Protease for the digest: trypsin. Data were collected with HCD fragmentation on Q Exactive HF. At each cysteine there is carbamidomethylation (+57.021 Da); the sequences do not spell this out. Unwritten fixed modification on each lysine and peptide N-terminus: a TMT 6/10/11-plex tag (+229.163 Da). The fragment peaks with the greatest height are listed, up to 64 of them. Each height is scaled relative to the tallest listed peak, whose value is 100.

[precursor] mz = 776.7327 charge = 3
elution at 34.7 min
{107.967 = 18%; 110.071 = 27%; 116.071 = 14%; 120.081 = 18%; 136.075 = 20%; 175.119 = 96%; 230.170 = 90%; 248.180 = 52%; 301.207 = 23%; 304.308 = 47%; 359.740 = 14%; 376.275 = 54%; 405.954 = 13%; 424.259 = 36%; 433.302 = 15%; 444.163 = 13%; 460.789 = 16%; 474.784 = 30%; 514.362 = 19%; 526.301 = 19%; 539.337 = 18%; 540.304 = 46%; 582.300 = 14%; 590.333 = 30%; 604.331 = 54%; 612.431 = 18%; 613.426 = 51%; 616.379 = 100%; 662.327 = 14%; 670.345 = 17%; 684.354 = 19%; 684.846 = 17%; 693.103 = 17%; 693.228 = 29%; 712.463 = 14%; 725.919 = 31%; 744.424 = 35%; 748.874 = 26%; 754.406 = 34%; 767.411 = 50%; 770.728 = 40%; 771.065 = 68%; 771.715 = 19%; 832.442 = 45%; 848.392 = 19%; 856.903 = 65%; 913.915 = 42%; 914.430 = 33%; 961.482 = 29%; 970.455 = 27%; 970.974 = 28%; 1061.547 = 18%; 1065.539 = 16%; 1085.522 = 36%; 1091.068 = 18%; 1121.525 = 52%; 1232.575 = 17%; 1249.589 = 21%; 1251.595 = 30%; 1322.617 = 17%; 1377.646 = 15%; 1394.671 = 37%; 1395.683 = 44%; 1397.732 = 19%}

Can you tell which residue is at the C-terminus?
Arginine [R].

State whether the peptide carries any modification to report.
The answer is no.

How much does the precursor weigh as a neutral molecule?
Take the m/z, subtract 1.00728, multiply what remains by 3, and you get 2327.176 Da.

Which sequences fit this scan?
KMETMQCETDNLITR
Certainty: firm

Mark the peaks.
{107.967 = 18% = ?; 110.071 = 27% = ?; 116.071 = 14% = ?; 120.081 = 18% = ?; 136.075 = 20% = ?; 175.119 = 96% = y1; 230.170 = 90% = cleaved tag; 248.180 = 52% = ?; 301.207 = 23% = ?; 304.308 = 47% = ?; 359.740 = 14% = b2(2+); 376.275 = 54% = ?; 405.954 = 13% = ?; 424.259 = 36% = b3(2+); 433.302 = 15% = ?; 444.163 = 13% = ?; 460.789 = 16% = ?; 474.784 = 30% = b4(2+); 514.362 = 19% = ?; 526.301 = 19% = ?; 539.337 = 18% = ?; 540.304 = 46% = b5(2+); 582.300 = 14% = ?; 590.333 = 30% = ?; 604.331 = 54% = b6(2+); 612.431 = 18% = ?; 613.426 = 51% = ?; 616.379 = 100% = y5; 662.327 = 14% = ?; 670.345 = 17% = ?; 684.354 = 19% = b7(2+); 684.846 = 17% = ?; 693.103 = 17% = ?; 693.228 = 29% = ?; 712.463 = 14% = ?; 725.919 = 31% = ?; 744.424 = 35% = ?; 748.874 = 26% = b8(2+); 754.406 = 34% = ?; 767.411 = 50% = ?; 770.728 = 40% = p-H2O(3+); 771.065 = 68% = p-NH3(3+); 771.715 = 19% = ?; 832.442 = 45% = y7; 848.392 = 19% = b10-NH3(2+); 856.903 = 65% = b10(2+); 913.915 = 42% = b11(2+); 914.430 = 33% = ?; 961.482 = 29% = y8; 970.455 = 27% = b12(2+); 970.974 = 28% = ?; 1061.547 = 18% = ?; 1065.539 = 16% = ?; 1085.522 = 36% = ?; 1091.068 = 18% = ?; 1121.525 = 52% = y9; 1232.575 = 17% = y10-NH3; 1249.589 = 21% = y10; 1251.595 = 30% = ?; 1322.617 = 17% = ?; 1377.646 = 15% = ?; 1394.671 = 37% = ?; 1395.683 = 44% = ?; 1397.732 = 19% = ?}

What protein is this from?
A-kinase anchoring protein 9 (Akap9, A0A0G2K548), residues 657 to 671 (other genes whose proteins hold it: 3).

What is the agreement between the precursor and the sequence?
We calculate m/z 776.7302, so the error is +3.2 ppm.